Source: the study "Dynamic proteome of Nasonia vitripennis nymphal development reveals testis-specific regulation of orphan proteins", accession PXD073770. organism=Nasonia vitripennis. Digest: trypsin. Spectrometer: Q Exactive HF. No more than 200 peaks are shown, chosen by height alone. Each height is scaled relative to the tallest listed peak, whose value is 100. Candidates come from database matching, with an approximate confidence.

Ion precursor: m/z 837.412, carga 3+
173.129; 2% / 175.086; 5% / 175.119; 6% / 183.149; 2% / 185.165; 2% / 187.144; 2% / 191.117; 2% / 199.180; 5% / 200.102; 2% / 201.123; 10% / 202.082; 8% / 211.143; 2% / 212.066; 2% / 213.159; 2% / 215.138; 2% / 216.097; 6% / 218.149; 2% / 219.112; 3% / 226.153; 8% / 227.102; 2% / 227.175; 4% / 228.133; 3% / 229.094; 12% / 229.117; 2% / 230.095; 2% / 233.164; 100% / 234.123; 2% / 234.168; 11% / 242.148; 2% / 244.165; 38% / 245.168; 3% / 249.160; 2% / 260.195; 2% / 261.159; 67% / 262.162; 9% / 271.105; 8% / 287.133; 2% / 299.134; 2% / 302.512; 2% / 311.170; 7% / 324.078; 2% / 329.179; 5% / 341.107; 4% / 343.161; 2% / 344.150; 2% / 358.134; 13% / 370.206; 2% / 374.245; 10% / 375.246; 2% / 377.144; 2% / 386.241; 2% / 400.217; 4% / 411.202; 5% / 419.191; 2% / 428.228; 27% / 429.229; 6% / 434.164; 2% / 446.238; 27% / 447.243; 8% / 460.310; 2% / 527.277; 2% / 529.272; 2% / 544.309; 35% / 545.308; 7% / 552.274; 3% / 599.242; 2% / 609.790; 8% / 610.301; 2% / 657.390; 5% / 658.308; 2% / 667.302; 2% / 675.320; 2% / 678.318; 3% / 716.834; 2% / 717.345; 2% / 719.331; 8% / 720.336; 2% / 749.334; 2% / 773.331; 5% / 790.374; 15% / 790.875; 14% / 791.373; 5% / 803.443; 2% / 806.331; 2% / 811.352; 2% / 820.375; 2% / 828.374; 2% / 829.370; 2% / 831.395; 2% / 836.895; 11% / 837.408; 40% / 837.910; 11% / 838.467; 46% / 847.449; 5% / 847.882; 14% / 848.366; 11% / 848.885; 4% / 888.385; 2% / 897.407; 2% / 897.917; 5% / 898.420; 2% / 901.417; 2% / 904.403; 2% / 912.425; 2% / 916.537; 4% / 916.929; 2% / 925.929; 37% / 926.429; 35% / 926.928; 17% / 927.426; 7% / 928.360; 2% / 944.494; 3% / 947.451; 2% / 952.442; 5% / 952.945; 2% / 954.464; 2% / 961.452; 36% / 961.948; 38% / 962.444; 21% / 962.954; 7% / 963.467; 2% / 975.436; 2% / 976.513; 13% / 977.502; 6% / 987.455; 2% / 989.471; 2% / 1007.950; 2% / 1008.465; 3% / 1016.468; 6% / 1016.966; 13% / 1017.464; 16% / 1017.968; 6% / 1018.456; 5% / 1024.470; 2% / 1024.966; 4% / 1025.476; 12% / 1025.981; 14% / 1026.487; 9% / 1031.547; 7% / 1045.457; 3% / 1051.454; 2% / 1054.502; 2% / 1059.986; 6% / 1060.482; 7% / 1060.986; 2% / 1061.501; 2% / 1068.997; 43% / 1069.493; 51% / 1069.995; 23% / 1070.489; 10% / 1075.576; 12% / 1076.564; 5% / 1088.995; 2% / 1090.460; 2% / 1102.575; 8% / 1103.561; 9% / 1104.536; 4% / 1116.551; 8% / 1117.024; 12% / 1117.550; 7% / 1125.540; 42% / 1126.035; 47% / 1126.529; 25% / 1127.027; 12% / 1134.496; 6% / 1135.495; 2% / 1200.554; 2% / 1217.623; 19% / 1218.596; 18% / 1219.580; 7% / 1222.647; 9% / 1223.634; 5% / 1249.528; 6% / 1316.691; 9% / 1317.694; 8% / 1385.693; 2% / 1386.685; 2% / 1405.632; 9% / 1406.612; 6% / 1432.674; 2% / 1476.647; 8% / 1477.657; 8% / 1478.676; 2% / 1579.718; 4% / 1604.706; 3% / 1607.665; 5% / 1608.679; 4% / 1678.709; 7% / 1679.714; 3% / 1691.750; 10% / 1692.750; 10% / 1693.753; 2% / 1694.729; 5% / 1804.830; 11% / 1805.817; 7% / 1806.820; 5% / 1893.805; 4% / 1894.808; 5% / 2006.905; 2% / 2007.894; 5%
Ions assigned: y2 = 244.165; y3 = 446.238; y6 = 719.331; y7 = 848.366; y8 = 947.451; y9 = 1103.561; y9^2 = 552.274; y10 = 1218.596; y10^2 = 609.790; y11^2 = 667.302; y12 = 1432.674; y12^2 = 716.834; y13 = 1579.718; y13^2 = 790.374; y14 = 1694.729; y14^2 = 847.882; y15^2 = 897.407; y16^2 = 925.929; y17^2 = 961.452; y18^2 = 1025.476; y19^2 = 1068.997; y20^2 = 1125.540; b2 = 261.159; b3 = 374.245; y2-H2O = 226.153; y3-H2O = 428.228; y10-H2O = 1200.554; y11-H2O^2 = 658.308; y16-H2O^2 = 916.929; y17-H2O^2 = 952.442; y18-H2O^2 = 1016.468; y18-NH3^2 = 1016.966; y19-H2O^2 = 1059.986; y20-H2O^2 = 1116.551; y20-NH3^2 = 1117.024; b19-NH3^2 = 1024.470; a2 = 233.164; prec-H2O^3 = 831.395; prec^3 = 837.408; int LS-CO = 173.129; int IL-CO = 199.180; int QA = 200.102; int LS = 201.123; int SQ = 216.097; int IL = 227.175; int AGV = 228.133; int VE = 229.117; int SQA = 287.133; int LSQ-H2O = 311.170; int LSQ = 329.179; int AGVD = 343.161; int LSQA = 400.217; int GVDF = 419.191; a2 isotope = 234.168; y2 isotope = 245.168; b2 isotope = 262.162; b3 isotope = 375.246; y3-H2O isotope = 429.229; y3 isotope = 447.243; y6 isotope = 720.336; y13^2 isotope = 790.875; y13^2 2nd isotope = 791.373; y15^2 isotope = 897.917; y15^2 2nd isotope = 898.420; y16^2 isotope = 926.429; y16^2 2nd isotope = 926.928; y16^2 3rd isotope = 927.426; y17-H2O^2 isotope = 952.945; y17^2 isotope = 961.948; y17^2 2nd isotope = 962.444; y17^2 3rd isotope = 962.954; y18-NH3^2 isotope = 1017.464; y18-NH3^2 2nd isotope = 1017.968; b19-NH3^2 isotope = 1024.966; y18^2 isotope = 1025.981; y18^2 2nd isotope = 1026.487; y19-H2O^2 isotope = 1060.482; y19-H2O^2 2nd isotope = 1060.986; y19^2 isotope = 1069.493; y19^2 2nd isotope = 1069.995; y19^2 3rd isotope = 1070.489; y20^2 isotope = 1126.035; y20^2 2nd isotope = 1126.529; y20^2 3rd isotope = 1127.027
Assignment: FILSQAGVDFVDDRVESADW[+15.9949]PK, 90%
Calculated mass: 2509.2125 Da | Backbone bonds with an ion: 17 of 21 | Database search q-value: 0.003 | Protein match: glutathione transferase (100115470, A0A7M7TEH3) | Location: 20-41 | Species: Nasonia vitripennis | Precursor neutral mass: 2509.214 Da | Order taken from the database: F1-I2, S17-D19, P21-K22